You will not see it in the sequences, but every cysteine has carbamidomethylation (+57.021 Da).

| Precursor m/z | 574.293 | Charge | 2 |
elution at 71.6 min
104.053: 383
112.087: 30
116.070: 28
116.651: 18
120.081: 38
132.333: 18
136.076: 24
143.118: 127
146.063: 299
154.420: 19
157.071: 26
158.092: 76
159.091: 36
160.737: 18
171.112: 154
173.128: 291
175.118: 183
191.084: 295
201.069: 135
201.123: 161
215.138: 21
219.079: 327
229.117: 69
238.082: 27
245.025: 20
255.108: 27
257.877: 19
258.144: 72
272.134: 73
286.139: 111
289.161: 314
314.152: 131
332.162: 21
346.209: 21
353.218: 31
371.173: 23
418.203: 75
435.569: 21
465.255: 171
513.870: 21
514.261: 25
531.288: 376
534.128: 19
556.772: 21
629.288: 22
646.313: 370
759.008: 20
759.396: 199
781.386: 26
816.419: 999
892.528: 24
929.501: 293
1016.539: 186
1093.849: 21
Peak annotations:
imm(M): 104.053
imm(R-NH3): 112.087
int IG-CO: 143.118
y1-NH3: 158.092
int IG: 171.112
int SI-CO: 173.128
y1: 175.118
a2: 191.084
b2-H2O: 201.069
int SI: 201.123
b2: 219.079
int LD: 229.117
int SIG: 258.144
y2-NH3: 272.134
int GLD: 286.139
y2: 289.161
b3-H2O: 314.152
b3: 332.162
b4-H2O: 371.173
y3: 418.203
y8^2: 465.255
y4-NH3: 514.261
y4: 531.288
y5-NH3: 629.288
y5: 646.313
y6: 759.396
y7: 816.419
y8: 929.501
y9: 1016.539
Peptide: MSIGLDLENR [very high, 99%]
Mods: none | Formula: C47H82N14O17S | Bonds covered: 9 of 9 | From protein: BMA-CAV-1 (bma-cav-1, A0A0K0JKA3) | Protein positions: 122-131 | Organism: Brugia malayi | Observed mass: 1146.571 Da

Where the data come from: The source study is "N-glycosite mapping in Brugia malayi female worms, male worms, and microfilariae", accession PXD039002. Sample organism: Brugia malayi. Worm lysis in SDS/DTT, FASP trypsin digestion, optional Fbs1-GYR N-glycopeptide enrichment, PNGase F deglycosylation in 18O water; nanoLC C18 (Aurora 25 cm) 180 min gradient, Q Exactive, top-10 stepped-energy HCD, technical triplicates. Conditions of this sample: material: whole worms; time: adult female; treatment: PNGase F deglycosylation in 18O water; extract: total tryptic peptides (no enrichment). Digestion protease: trypsin. Run on Q Exactive, fragmented with HCD.